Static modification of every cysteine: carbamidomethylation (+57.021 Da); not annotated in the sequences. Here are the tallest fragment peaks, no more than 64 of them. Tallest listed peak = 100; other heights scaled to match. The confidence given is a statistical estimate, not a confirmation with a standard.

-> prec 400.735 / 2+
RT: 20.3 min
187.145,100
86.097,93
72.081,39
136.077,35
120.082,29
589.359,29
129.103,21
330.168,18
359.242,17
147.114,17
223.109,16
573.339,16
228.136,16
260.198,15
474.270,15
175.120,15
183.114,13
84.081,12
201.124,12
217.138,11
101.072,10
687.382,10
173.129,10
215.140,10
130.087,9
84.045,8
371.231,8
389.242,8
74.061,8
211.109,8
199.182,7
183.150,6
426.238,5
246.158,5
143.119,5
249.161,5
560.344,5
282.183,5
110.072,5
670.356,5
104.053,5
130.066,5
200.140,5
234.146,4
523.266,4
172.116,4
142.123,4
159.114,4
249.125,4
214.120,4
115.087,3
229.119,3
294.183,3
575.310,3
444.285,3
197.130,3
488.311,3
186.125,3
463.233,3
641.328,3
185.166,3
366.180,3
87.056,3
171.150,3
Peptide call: LNVDIAR (confidence 0.99)
Calculated mass: 799.4552 Da; Explained intensity: 32%
Assigned peaks:
187.145,100 none
86.097,93 imm. L/I
72.081,39 imm. V
136.077,35 none
120.082,29 none
589.359,29 none
129.103,21 none
330.168,18 none
359.242,17 y3
147.114,17 none
223.109,16 none
573.339,16 y5
228.136,16 b2
260.198,15 none
474.270,15 y4
175.120,15 y1
183.114,13 none
84.081,12 none
201.124,12 none
217.138,11 none
101.072,10 none
687.382,10 y6
173.129,10 none
215.140,10 none
130.087,9 none
84.045,8 none
371.231,8 none
389.242,8 none
74.061,8 none
211.109,8 b2-NH3
199.182,7 none
183.150,6 none
426.238,5 none
246.158,5 y2
143.119,5 none
249.161,5 none
560.344,5 none
282.183,5 none
110.072,5 none
670.356,5 y6-NH3
104.053,5 none
130.066,5 none
200.140,5 a2
234.146,4 none
523.266,4 none
172.116,4 none
142.123,4 none
159.114,4 none
249.125,4 none
214.120,4 none
115.087,3 none
229.119,3 none
294.183,3 none
575.310,3 none
444.285,3 none
197.130,3 none
488.311,3 none
186.125,3 none
463.233,3 none
641.328,3 none
185.166,3 none
366.180,3 none
87.056,3 imm. N
171.150,3 none

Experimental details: The protein sample was treated with trypsin for digestion. The peptide ions were fragmented by HCD; the mass spectrometer was Orbitrap Fusion Lumos.